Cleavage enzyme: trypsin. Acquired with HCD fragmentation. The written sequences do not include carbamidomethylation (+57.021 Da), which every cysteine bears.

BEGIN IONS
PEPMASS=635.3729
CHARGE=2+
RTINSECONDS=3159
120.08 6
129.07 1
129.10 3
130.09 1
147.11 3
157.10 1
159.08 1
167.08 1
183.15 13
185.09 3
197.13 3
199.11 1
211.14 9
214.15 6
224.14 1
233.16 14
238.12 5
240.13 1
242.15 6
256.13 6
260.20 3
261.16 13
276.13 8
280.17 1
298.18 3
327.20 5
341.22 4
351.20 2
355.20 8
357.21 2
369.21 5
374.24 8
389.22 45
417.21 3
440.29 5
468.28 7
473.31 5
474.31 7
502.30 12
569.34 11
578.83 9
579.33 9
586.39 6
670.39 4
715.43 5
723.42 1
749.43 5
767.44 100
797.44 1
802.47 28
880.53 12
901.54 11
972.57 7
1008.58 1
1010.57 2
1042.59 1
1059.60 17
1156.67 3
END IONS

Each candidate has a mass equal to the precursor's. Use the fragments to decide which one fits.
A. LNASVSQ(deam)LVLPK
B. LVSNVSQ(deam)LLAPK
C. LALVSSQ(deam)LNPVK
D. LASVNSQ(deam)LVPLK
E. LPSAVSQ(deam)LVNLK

Candidate E: LPSAVSQ(deam)LVNLK. b and y ions matched to peaks: 3 for A, 3 for B, 3 for C, 5 for D and 17 for E.

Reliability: 99%
Marked peaks: 129.10 y1-H2O, 130.09 y1-NH3, 147.11 y1, 183.15 a2, 211.14 b2, 238.12 internal-PSA-H2O, 256.13 internal-PSA, 260.20 y2, 280.17 b3-H2O, 298.18 b3, 327.20 internal-LVN, 341.22 a4, 351.20 b4-H2O, 355.20 internal-PSAV, 357.21 y3-NH3, 369.21 b4, 374.24 y3, 440.29 a5, 468.28 b5, 473.31 y4, 578.83 y11++, 579.33 y11++ isotope, 586.39 y5, 715.43 y6, 797.44 b8, 802.47 y7, 901.54 y8, 972.57 y9, 1042.59 y10-NH3, 1059.60 y10, 1156.67 y11